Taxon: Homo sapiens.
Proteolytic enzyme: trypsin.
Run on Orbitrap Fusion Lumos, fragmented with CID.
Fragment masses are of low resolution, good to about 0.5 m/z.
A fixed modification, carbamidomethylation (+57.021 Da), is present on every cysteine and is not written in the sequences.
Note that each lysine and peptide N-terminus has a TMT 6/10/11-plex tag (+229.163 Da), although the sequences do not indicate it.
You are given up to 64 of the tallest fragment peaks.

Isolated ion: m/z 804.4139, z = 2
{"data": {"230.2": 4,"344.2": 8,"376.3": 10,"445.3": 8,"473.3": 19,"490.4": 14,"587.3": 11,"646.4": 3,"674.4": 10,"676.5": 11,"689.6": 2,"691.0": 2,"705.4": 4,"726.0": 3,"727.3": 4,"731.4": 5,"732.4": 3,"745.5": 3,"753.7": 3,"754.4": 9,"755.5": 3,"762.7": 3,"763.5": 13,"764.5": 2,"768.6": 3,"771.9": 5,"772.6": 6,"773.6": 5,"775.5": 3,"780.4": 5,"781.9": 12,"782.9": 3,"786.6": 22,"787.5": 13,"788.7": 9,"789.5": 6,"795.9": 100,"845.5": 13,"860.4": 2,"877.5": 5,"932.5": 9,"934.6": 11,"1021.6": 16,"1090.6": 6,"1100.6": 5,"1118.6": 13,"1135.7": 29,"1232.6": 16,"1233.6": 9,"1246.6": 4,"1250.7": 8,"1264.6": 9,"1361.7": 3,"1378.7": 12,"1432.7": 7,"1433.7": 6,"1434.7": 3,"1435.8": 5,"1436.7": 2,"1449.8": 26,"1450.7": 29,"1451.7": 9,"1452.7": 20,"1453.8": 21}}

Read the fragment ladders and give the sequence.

The precursor is at m/z 804.4139, its charge is 2+, and its neutral mass is 1606.813 Da.

The y-ion series, read from the C-terminus, with a start of 19.018 (water plus a proton):
y1 376.3: +357.3 = K(+229.16)
y2 490.4: +114.1 = N
y3 676.5: +186.1 = W
y4 763.5: +87.0 = S
y5 877.5: +114.0 = N
y6 934.6: +57.1 = G
y7 1021.6: +87.0 = S
y8 1135.7: +114.1 = N
y9 1264.6: +128.9 = E
Taking the last y ion from MH+ leaves 343.2 = N with the terminal +229.16

The b ions, taken from the N-terminus, build up from a proton (1.007):
b1 344.2: +343.2 = N with the terminal +229.16
b2 473.3: +129.1 = E
b3 587.3: +114.0 = N
b4 674.4: +87.1 = S
b5 731.4: +57.0 = G
b6 845.5: +114.1 = N
b7 932.5: +87.0 = S
b8 1118.6: +186.1 = W
b9 1232.6: +114.0 = N
Remainder from the last b ion to MH+ minus water: 357.2 = K(+229.16)

Sequence matched: NENSGNSWNK (theoretical mass 1606.811 Da).

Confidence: 0.99
Annotated peaks: 795.9 is precursor-H2O++, 1135.7 is y_8, 473.3 is b_2, 1021.6 is y_7, 1232.6 is b_9, 490.4 is y_2, 763.5 is y_4, 845.5 is b_6, 1118.6 is b_8, 676.5 is y_3, 587.3 is b_3, 934.6 is y_6, 376.3 is y_1, 674.4 is b_4, 1264.6 is y_9, 1233.6 is b_9 M+1, 932.5 is b_7, 445.3 is a_2, 344.2 is b_1, 1090.6 is a_8, 731.4 is b_5, 877.5 is y_5, 1100.6 is b_8-H2O, 1246.6 is y_9-H2O, 745.5 is y_4-H2O, 646.4 is a_4, 732.4 is b_5 M+1, 764.5 is y_4 M+1, 860.4 is y_5-NH3